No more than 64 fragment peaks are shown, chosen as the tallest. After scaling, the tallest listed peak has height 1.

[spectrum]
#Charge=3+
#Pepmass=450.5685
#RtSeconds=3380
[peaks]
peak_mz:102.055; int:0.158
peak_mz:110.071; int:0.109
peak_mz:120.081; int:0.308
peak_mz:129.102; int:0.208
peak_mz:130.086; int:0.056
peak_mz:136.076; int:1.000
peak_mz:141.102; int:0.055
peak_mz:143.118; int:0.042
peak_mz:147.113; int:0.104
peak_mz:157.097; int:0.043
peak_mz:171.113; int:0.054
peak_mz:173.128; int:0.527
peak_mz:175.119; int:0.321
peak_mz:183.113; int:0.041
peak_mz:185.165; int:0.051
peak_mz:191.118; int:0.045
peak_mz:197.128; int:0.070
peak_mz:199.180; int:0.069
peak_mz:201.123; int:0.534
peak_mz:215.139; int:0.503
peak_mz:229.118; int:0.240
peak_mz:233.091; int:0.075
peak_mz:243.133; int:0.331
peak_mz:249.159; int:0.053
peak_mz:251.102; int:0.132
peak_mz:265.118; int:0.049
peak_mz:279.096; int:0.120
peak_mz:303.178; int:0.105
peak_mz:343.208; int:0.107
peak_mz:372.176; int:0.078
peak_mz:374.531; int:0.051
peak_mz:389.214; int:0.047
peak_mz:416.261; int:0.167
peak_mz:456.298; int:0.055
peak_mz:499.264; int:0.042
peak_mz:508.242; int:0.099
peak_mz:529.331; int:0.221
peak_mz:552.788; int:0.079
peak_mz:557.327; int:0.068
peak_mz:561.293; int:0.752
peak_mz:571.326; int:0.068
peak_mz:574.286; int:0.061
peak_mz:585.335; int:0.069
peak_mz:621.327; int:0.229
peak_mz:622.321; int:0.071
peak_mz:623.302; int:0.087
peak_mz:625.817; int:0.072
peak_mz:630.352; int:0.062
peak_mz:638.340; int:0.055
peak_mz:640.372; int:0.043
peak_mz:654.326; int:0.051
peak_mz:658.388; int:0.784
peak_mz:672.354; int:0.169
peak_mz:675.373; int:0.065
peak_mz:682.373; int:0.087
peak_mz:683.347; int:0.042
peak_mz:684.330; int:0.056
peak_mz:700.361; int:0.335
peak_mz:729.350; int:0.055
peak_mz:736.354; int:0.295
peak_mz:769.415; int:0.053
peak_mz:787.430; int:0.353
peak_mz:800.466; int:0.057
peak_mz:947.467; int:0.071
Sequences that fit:
#1 VEPGRDLGHVDR (likely)
Precursor neutral mass: 1348.684 Da
Assigned peaks:
  175.119 y_1
  389.214 y_3
  561.293 y_10(2+)
  374.531 y_10(3+)
  625.817 y_11(2+)
  229.118 b_2
  654.326 b_6
  201.123 a_2
  102.055 imm E
  110.071 imm H

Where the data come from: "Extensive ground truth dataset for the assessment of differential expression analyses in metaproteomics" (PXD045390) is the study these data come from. Digestion of the proteins employed trypsin. Measured on Orbitrap Exploris 480 (HCD).